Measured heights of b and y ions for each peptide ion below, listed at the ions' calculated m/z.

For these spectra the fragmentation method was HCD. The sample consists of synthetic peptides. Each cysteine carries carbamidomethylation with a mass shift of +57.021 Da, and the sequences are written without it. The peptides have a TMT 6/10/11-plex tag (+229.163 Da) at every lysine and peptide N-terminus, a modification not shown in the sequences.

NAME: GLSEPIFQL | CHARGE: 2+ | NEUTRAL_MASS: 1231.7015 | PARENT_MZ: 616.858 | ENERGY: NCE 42
         mz Rel. Int. %  assignment
-----------------------------------
     132.10           6         y1+
     260.16           4         y2+
     287.19          11         b1+
     400.28          22         b2+
     487.31          25         b3+
     616.35         100         b4+
     713.40          38         b5+
     826.49          21         b6+
     973.56           1         b7+
END

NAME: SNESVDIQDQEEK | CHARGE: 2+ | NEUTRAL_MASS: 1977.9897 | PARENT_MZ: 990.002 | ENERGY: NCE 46
         mz Rel. Int. %  assignment
-----------------------------------
     317.20          59         b1+
     376.28          57         y1+
     431.25          54         b2+
     505.32          30         y2+
     560.29          88         b3+
     617.31           4        y8++
     634.36          12         y3+
     647.32          70         b4+
     746.39          17         b5+
     762.42          13         y4+
     861.42         100         b6+
     877.45           6         y5+
     974.50           6         b7+
    1005.51           3         y6+
    1102.56           2         b8+
    1118.59           2         y7+
    1217.58           5         b9+
END

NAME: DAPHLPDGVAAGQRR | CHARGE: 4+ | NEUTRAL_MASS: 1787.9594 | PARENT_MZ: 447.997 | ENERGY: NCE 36
         mz Rel. Int. %  assignment
-----------------------------------
     175.12          17         y1+
     294.17           2        y5++
     325.68          51        b4++
     329.69           5        y6++
     342.85           6      y10+++
     345.20          14         b1+
     379.23           2        y7++
     382.22           2        b5++
     407.74         100        y8++
     416.23          94         b2+
     465.25          24        y9++
     513.29          73         b3+
     513.78          91       y10++
     516.30           3         y4+
     516.77           2        b8++
     570.32          22       y11++
     587.34           3         y5+
     638.85           1       y12++
     650.35          29         b4+
     658.37          11         y6+
     763.43           2         b5+
     814.46           3         y8+
     929.49           2         y9+
END

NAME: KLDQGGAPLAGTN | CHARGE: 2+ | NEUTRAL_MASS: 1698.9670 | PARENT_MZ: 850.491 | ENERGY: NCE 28
         mz Rel. Int. %  assignment
-----------------------------------
     133.06           6         y1+
     234.11           8         y2+
     291.13           3         y3+
     362.17           8         y4+
     529.32           5        b6++
     564.84          57        b7++
     572.30          51         y6+
     587.43           6         b1+
     613.37          20        b8++
     643.34           3         y7+
     669.91          88        b9++
     700.51           4         b2+
     705.43         100       b10++
     733.94          44       b11++
     757.38           1         y9+
     784.46          50       b12++
     815.54          22         b3+
     885.44           4        y10+
     943.60           4         b4+
    1000.62           2         b5+
    1057.64           5         b6+
    1128.68          35         b7+
    1338.81           6         b9+
    1409.85           2        b10+
    1466.87           1        b11+
END

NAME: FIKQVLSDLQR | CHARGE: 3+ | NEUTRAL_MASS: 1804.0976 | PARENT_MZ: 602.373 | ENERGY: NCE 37
         mz Rel. Int. %  assignment
-----------------------------------
     175.12          45         y1+
     303.18           3         y2+
     377.24          16         b1+
     416.26          76         y3+
     424.29          16        b3++
     488.32          30        b4++
     490.32           8         b2+
     531.29           3         y4+
     537.86          36        b5++
     594.40          22        b6++
     618.32           9         y5+
     637.92           8        b7++
     658.40          12        y9++
     695.43         100        b8++
     714.94          12       y10++
     731.40          13         y6+
     751.97          11        b9++
     816.00          10       b10++
     830.47           6         y7+
     958.53           5         y8+
END

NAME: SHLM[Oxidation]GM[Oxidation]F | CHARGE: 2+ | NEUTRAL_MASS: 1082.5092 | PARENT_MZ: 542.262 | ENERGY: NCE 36
         mz Rel. Int. %  assignment
-----------------------------------
     166.09           7         y1+
     313.12           7         y2+
     317.20          11         b1+
     357.69          37        b4++
     370.14           3         y3+
     386.20          67        b5++
     454.26         100         b2+
     459.72           7        b6++
     517.18           1         y4+
     567.35          44         b3+
     714.38           9         b4+
     771.40           7         b5+
END

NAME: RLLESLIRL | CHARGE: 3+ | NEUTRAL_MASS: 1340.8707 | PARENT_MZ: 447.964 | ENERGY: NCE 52
         mz Rel. Int. %  assignment
-----------------------------------
     132.10           9         y1+
     193.64         100        b1++
     250.18          15        b2++
     288.20          80         y2+
     306.72          15        b3++
     371.24          92        b4++
     386.27          28         b1+
     401.29          59         y3+
     414.76          42        b5++
     471.30           8        b6++
     499.36           6         b2+
     514.37          10         y4+
     601.40          20         y5+
     612.44           6         b3+
     730.45          25         y6+
     741.48          24         b4+
     828.51          12         b5+
     843.53          13         y7+
END

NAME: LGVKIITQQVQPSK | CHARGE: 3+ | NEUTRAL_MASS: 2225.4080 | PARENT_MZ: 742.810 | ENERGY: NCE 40
         mz Rel. Int. %  assignment
-----------------------------------
     280.68           4        y3++
     343.25          17         b1+
     376.28          48         y1+
     400.28           9         b2+
     428.80          25        b4++
     463.31          21         y2+
     485.35          30        b5++
     499.34           9         b3+
     541.89          27        b6++
     560.36         100         y3+
     592.41          19        b7++
     656.44          30        b8++
     688.42          15         y4+
     720.47          36        b9++
     770.01           7       b10++
     787.49          10         y5+
     834.03           6       b11++
     856.60          13         b4+
     915.55           6         y6+
     942.59           2       y13++
     969.69          11         b5+
    1043.60           2         y7+
    1082.77           8         b6+
    1144.65           6         y8+
    1183.82           4         b7+
    1257.74           3         y9+
    1311.88           3         b8+
    1439.94           4         b9+
END